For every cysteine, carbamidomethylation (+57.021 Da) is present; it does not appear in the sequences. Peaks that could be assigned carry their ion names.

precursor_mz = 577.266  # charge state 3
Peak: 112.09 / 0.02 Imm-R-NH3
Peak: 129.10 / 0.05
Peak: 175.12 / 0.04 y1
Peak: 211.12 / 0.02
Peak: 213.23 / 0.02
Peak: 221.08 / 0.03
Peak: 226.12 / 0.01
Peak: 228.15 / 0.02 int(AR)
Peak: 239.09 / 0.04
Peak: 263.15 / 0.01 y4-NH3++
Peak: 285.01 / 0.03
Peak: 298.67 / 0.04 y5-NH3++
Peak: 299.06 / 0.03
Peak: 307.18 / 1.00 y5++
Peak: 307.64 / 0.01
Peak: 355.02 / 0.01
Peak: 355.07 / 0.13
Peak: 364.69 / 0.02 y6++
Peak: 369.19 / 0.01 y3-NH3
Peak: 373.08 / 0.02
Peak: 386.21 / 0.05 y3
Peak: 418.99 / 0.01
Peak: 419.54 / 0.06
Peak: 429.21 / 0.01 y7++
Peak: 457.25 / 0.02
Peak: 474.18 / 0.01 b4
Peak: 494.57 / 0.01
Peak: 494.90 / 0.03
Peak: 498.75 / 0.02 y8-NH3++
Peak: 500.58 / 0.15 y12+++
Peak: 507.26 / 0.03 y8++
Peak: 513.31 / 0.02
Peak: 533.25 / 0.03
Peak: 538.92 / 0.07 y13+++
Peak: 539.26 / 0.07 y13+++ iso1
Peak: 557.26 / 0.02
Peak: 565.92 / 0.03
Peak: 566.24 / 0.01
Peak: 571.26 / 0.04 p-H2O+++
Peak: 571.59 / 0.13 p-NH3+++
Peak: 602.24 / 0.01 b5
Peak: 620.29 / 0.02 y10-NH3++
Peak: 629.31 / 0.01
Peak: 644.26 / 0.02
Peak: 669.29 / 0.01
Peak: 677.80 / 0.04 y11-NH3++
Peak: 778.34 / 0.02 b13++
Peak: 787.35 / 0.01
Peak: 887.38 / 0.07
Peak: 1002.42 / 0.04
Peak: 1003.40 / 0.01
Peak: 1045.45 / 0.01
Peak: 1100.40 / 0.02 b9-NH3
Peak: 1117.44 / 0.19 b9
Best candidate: DDKDQDREDARPNR
Confidence in the match: firm
Competing matches: none
Modifications: none
Molecular formula: C66H108N26O29
Explained intensity: 72%
Bond coverage: 10 of 13

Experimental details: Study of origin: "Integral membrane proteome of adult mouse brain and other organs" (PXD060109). The sample was obtained from Mus musculus. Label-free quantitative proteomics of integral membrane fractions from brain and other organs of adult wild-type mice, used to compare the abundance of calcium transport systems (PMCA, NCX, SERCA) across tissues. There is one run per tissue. Sample details: genotype: wild type; material: intestine; extract: integral membrane fraction (carbonate-extracted); time: adult. Proteins were subjected to digestion with trypsin.